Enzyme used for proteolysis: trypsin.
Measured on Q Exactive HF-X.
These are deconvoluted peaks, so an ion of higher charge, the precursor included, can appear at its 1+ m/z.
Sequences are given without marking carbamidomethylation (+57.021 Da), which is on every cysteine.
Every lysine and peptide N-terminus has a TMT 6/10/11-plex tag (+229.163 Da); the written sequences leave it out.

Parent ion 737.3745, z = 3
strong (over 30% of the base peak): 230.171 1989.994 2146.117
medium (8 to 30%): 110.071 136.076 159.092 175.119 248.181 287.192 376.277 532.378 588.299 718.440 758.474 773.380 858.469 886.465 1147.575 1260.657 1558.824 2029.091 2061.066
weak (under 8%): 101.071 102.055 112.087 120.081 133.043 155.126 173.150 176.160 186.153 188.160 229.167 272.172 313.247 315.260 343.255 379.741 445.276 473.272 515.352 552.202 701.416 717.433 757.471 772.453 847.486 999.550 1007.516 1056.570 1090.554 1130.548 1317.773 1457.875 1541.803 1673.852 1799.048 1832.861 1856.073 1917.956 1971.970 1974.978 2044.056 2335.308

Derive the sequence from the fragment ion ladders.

The precursor appears at m/z 737.3745 with charge 3+; its neutral mass is 2209.102 Da.

y series, C-terminal residue first, counted from water plus a proton (19.018):
y1 175.119: +156.101 = R
y2 532.378: +357.259 = K(+229.16)
y? 718.440: +186.062 = a gap consistent with W, or A + D, or E + G
y? 847.486: +129.046 = E
y? 1007.516: +160.030 = C(+57.02)
From the last y ion to the whole peptide (MH+): 1202.59 = unidentified residues

Beginning at a proton (1.007), read the b ions from the N-terminus:
b1 287.192: +286.185 = G with the terminal +229.16
b2 473.272: +186.080 = W
b3 588.299: +115.027 = D
b5 773.380: +185.081 = a gap consistent with A + N, or G + Q
b6 886.465: +113.085 = L/I
b7 999.550: +113.085 = L/I
b8 1056.570: +57.020 = G

From b 1056.570, y 1007.516 and the neutral mass: 147.03 = M(+15.99)

That gives GWD[185.081]LLGM(ox)CE[186.062]KR; these steps do not settle the rest. Leu and Ile weigh the same, so both are written L.

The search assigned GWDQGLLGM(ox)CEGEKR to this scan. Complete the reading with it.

QG weighs 185.080, for the gap of 185.081.
GE weighs 186.064, for the gap of 186.062.
Peptide mass: 2209.103 Da (calculated).

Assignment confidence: confident
Peak identities: 175.119 y1+, 532.378 y2+, 718.440 y4+, 847.486 y5+, 1007.516 y6+, 287.192 b1+, 473.272 b2+, 588.299 b3+, 773.380 b5+, 886.465 b6+, 999.550 b7+, 1056.570 b8+, 515.352 y2-NH3+, 701.416 y4-NH3+, 1090.554 y7-CH4SO+, 1147.575 y8-CH4SO+, 1260.657 y9-CH4SO+, 1558.824 y12-CH4SO+, 1673.852 y13-CH4SO+, 445.276 a2+, 858.469 a6+, 101.071 imm(Q), 102.055 imm(E), 112.087 imm(R-NH3), 133.043 imm(C(cam)), 159.092 imm(W), 230.171 cleaved tag